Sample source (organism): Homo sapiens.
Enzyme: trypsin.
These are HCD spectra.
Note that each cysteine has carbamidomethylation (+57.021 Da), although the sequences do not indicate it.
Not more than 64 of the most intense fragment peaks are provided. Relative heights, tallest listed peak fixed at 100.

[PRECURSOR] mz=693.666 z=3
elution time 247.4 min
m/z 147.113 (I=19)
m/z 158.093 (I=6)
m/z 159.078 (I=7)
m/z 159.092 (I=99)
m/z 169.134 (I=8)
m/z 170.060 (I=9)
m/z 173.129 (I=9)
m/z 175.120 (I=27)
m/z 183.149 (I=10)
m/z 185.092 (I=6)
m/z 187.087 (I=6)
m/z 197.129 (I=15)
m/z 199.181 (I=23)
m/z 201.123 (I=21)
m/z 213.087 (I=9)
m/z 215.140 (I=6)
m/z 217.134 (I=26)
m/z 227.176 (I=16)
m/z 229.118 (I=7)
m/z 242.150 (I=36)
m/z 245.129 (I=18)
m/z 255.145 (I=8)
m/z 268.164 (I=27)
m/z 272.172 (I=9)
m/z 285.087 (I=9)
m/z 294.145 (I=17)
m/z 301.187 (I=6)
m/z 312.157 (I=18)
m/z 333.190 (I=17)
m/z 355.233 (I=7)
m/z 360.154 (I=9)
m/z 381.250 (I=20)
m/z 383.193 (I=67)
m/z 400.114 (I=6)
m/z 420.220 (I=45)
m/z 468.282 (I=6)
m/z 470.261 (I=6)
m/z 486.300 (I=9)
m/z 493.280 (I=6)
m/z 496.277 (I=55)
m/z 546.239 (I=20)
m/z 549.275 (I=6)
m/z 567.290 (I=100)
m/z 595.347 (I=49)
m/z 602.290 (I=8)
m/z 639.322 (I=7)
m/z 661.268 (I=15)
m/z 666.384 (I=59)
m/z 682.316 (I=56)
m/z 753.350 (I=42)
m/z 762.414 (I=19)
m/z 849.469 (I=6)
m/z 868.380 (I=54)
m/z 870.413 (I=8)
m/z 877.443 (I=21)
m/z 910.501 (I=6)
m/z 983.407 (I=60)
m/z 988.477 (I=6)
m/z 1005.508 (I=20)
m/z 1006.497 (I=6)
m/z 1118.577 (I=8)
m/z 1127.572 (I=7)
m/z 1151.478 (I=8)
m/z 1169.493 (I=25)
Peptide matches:
1. DPVALVAPFWDDADFSTGR (firm)
PTMs: none | Elemental formula: C95H135N23O30 | Calculated mass: 2077.9745 Da | Explained intensity: 73% | Bonds covered: 15 of 18 | Measured neutral mass: 2077.976 Da | Order not shown by the fragments: D1-P2, P8-F9, T17-G18
Peak identities:
m/z 175.120: y1 +R
m/z 333.190: y3 +TG
m/z 420.220: y4 +S
m/z 567.290: y5 +F
m/z 682.316: y6 +D
m/z 753.350: y7 +A
m/z 868.380: y8 +D
m/z 983.407: y9 +D
m/z 1169.493: y10 +W
m/z 213.087: b2 +DP
m/z 312.157: b3 +V
m/z 383.193: b4 +A
m/z 496.277: b5 +L
m/z 595.347: b6 +V
m/z 666.384: b7 +A
m/z 910.501: b9 +PF
m/z 158.093: y1-NH3
m/z 549.275: y5-H2O
m/z 1151.478: y10-H2O
m/z 294.145: b3-H2O
m/z 185.092: a2
m/z 468.282: a5
m/z 159.078: internal TG
m/z 169.134: internal PV-CO
m/z 197.129: internal PV
m/z 217.134: internal PF-CO
m/z 245.129: internal PF
m/z 268.164: internal PVA
m/z 355.233: internal ALVA
m/z 381.250: internal PVAL
m/z 546.239: internal PFWD
m/z 159.092: imm W